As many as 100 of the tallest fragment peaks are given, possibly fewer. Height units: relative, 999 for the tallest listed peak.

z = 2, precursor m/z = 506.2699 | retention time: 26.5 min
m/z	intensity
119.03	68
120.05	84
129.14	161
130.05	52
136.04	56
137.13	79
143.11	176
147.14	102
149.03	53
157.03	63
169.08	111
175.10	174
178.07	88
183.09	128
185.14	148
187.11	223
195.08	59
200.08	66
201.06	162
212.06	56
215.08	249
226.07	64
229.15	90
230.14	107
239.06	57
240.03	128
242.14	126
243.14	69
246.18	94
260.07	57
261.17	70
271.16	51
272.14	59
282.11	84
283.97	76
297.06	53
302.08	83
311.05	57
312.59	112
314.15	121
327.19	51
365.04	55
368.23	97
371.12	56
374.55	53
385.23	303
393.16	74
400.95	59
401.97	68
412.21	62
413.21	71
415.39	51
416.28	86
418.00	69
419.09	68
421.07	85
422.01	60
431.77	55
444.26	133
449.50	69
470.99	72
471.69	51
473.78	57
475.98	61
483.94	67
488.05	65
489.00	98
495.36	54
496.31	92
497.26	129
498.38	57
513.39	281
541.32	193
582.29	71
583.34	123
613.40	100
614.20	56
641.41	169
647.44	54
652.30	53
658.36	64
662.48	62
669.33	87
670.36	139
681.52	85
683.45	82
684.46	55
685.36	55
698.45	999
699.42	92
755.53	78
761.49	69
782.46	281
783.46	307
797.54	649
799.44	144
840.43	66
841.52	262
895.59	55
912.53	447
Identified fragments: y1 = 185.14; a2 = 201.06; b2 = 229.15; y2 = 314.15; y3 = 413.21; parent-H2O 2+ = 497.26; y4 = 541.32; b5-NH3 = 582.29; y5-H2O = 652.30; y5 = 670.36; b6 = 698.45; b6 M+1 = 699.42; y6 = 783.46; a7 = 799.44
Assignment: EVLEQVER(+10.01)
P(correct): 0.99
Alternatives: none
Molecular formula: C36[13C]6H72N8[15N]4O16; Calculated mass: 1010.5272 Da; Explained intensity: 24%; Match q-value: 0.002; Measured neutral mass: 1010.525 Da

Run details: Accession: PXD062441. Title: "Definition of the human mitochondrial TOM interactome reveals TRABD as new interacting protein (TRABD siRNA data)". Source species: Homo sapiens. SILAC-labelled HEK293 Flp-In T-REx cells, siRNA knockdown for 72 h, equal lysate amounts mixed, urea lysis, reduction/alkylation, tryptic in-solution digestion; Vanquish Neo UHPLC coupled to Orbitrap Ascend Tribrid. Sample conditions: strain: HEK293 Flp-In T-REx; material: whole cell lysate; medium: SILAC DMEM high glucose with 10% dialyzed FBS; time: 72 h after siRNA transfection; silac mix: TRABD siRNA versus non-targeting siRNA. The sample was digested using trypsin. Recorded with HCD fragmentation (instrument: Orbitrap Ascend). Low-resolution MS/MS; allow 0.5 m/z on fragment masses.